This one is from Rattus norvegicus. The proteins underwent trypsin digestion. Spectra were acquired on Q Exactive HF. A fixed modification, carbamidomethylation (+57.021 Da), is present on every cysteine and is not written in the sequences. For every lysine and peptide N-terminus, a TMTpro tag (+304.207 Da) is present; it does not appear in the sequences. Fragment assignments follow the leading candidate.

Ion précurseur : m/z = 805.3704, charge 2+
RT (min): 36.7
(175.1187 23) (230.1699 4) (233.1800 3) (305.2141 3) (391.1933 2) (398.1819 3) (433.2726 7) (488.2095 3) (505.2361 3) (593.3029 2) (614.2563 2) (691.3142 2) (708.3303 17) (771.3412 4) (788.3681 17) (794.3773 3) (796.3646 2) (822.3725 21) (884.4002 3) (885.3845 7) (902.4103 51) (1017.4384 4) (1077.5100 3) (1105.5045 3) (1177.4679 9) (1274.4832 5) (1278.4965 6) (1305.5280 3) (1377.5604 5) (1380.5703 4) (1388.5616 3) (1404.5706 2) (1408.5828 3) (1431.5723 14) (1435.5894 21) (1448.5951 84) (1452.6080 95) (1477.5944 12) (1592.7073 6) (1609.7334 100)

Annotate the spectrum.
175.12,y1
305.21,tag ion
391.19,y3
398.18,internal NPW
433.27,b1
488.21,y4-17
505.24,y4
593.30,b2
614.26,internal PWNTD
691.31,y5
708.33,b3
771.34,y6-17
788.37,y6
794.38,a4
796.36,precursor-18^2+
822.37,b4
884.40,y7-18
885.38,y7-17
902.41,y7
1017.44,y8
1077.51,a6
1105.50,b6
1177.47,y9
1609.73,precursor

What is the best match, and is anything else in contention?
QCDNPWNTDR
ID confidence: firm, 99%

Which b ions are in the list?
b1, b2, b3, b4 and b6.

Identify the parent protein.
Sodium- and chloride-dependent GABA transporter 1 (Slc6a1, P23978), residues 163 to 172.